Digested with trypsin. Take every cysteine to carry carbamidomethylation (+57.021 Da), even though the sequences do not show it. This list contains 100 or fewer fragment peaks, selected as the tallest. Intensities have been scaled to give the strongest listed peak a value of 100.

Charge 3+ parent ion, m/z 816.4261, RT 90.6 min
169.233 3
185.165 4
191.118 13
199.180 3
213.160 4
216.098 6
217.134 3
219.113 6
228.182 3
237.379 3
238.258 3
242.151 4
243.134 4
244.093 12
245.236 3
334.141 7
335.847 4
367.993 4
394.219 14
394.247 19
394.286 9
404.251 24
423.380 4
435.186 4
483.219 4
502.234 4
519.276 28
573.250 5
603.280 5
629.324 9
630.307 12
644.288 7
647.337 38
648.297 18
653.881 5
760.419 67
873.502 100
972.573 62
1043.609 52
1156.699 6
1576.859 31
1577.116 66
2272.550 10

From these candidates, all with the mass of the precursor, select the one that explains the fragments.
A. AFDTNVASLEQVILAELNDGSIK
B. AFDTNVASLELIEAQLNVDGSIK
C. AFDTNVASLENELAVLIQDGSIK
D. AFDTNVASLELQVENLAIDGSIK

Answer: C

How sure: 0.99
What each peak is: 185.165 = int. VL-CO; 191.118 = a2; 213.160 = int. VL; 216.098 = int. TN; 219.113 = b2; 242.151 = int. IQ; 243.134 = int. LE; 244.093 = int. EN; 334.141 = b3; 404.251 = y4; 435.186 = b4; 519.276 = y5; 629.324 = y6-H2O; 630.307 = y6-NH3; 647.337 = y6; 648.297 = b6; 760.419 = y7; 873.502 = y8; 972.573 = y9; 1043.609 = y10; 1156.699 = y11